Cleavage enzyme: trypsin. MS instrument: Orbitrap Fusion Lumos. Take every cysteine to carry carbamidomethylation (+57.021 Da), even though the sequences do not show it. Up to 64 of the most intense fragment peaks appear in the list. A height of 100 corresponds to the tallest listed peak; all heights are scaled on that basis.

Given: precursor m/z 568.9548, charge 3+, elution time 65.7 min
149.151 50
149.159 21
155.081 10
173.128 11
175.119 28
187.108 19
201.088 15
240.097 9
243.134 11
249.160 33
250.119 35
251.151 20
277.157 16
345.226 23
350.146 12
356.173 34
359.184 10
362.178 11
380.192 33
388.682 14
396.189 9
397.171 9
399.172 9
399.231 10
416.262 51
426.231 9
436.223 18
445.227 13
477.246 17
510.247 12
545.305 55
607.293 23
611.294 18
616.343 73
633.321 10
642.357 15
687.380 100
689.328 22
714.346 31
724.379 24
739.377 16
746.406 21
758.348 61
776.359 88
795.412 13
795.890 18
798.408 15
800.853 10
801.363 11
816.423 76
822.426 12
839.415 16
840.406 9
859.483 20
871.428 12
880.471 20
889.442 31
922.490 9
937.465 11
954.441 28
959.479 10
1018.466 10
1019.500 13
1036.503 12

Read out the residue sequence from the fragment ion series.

The precursor, m/z 568.9548 with charge state 3+, has neutral mass 1703.843 Da.

The y ions, taken from the C-terminus, build up from water plus a proton (19.018):
y1 175.119: +156.101 = R
y3 345.226: +170.107 = a gap consistent with A + V, or G + L/I
y4 416.262: +71.036 = A
y5 545.305: +129.043 = E
y6 616.343: +71.038 = A
y7 687.380: +71.037 = A
y8 816.423: +129.043 = E
What remains between the final y ion and the whole peptide (MH+)? 888.43 = a gap that this step does not resolve

b ions in order from the N-terminus, measured from a proton (1.007):
b2 251.151: +250.144 = a gap consistent with H + L/I
b3 380.192: +129.041 = E
b4 477.246: +97.054 = P
b6 689.328: +212.082 = a gap consistent with D + P
b7 776.359: +87.031 = S
b8 889.442: +113.083 = L/I

Putting the steps together: [250.144]EP[212.082]SLEAAEA[170.107]R. This is not a full sequence. L = Leu or Ile.

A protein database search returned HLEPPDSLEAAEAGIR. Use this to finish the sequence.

The gap of 250.144 is HL, calculated 250.143.
The gap of 212.082 is PD, calculated 212.080.
The gap of 170.107 is GI, calculated 170.106.
Its calculated mass is 1703.848 Da, and the precursor gives 1703.843.

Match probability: 99%
Interpreted peaks: 175.119 [y1]; 345.226 [y3]; 416.262 [y4]; 545.305 [y5]; 616.343 [y6]; 687.380 [y7]; 816.423 [y8]; 251.151 [b2]; 380.192 [b3]; 477.246 [b4]; 689.328 [b6]; 776.359 [b7]; 388.682 [b7(2+)]; 889.442 [b8]; 445.227 [b8(2+)]; 399.231 [y4-NH3]; 798.408 [y8-H2O]; 758.348 [b7-H2O]; 871.428 [b8-H2O]; 436.223 [b8-H2O(2+)]; 201.088 [int(EA)]; 243.134 [int(LE)]; 397.171 [int(PPDS)]